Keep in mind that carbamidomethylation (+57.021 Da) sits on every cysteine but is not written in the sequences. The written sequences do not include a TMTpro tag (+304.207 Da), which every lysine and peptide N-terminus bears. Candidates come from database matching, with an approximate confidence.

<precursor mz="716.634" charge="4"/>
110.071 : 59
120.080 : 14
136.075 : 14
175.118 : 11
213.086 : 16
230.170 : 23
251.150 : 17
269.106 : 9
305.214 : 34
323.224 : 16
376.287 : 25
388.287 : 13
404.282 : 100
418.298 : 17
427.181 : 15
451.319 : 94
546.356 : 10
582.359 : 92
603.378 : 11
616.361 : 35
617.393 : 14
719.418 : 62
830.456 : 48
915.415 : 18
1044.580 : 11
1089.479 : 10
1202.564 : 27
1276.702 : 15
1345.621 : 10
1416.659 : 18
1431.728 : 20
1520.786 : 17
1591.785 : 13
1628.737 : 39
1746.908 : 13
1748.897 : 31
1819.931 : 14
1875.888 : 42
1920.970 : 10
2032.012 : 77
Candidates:
  VPDVDISSPGINVEAPDIHMK, carrying a sodium ion in place of a proton (+21.982 Da) at an undetermined site 90%
Source protein: AHNAK nucleoprotein (Ahnak, E9Q616); Residues: 4899-4919
Fragment ions:
- y1, 451.319
- y2, 582.359
- y3, 719.418
- y6, 1044.580
- y13, 1746.908
- y15, 1920.970
- b1, 404.282
- b3, 616.361
- b5, 830.456
- b14, 1748.897
- b15, 1819.931
- b17, 2032.012
- a1, 376.287
- int(PD), 213.086
- int(IH), 251.150
- int(HM), 269.106
- int(PDVD), 427.181
- Imm-H, 110.071
- tag ion, 305.214

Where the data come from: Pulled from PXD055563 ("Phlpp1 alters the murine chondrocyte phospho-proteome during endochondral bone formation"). The sample is from Mus musculus. Digest: trypsin. Spectra from Orbitrap Fusion Lumos.